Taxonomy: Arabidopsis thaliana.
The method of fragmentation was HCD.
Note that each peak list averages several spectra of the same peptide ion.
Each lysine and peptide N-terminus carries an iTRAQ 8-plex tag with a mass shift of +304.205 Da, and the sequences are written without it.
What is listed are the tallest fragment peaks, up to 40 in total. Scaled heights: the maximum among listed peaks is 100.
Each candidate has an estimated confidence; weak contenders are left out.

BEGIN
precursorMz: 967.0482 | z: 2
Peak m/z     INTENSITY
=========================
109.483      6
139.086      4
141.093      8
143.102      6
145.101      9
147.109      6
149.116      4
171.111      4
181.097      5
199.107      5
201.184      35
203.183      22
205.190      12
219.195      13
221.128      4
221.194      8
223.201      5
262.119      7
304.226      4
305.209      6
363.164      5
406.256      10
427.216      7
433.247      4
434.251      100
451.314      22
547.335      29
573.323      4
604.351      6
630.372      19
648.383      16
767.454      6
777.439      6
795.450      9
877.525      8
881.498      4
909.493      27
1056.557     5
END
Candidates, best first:
1. EITFNFPTIDK | 99%
Theoretical neutral mass: 1932.0818 Da
Protein: Ribulose bisphosphate carboxylase large chain (rbcL, O03042)
Protein positions: 464-474
Organism: Arabidopsis thaliana
Labelled peaks: PT-CO internal at 171.111 | PT-H2O internal at 181.097 | PT internal at 199.107 | FN internal at 262.119 | whole tag at 305.209 | TFN internal at 363.164 | a1 at 406.256 | PTID internal at 427.216 | b1 at 434.251 | y1 at 451.314 | b2 at 547.335 | b3-H2O at 630.372 | b3 at 648.383 | a4 at 767.454 | b4-H2O at 777.439 | b4 at 795.450 | y5 at 877.525 | a5 at 881.498 | b5 at 909.493 | b6 at 1056.557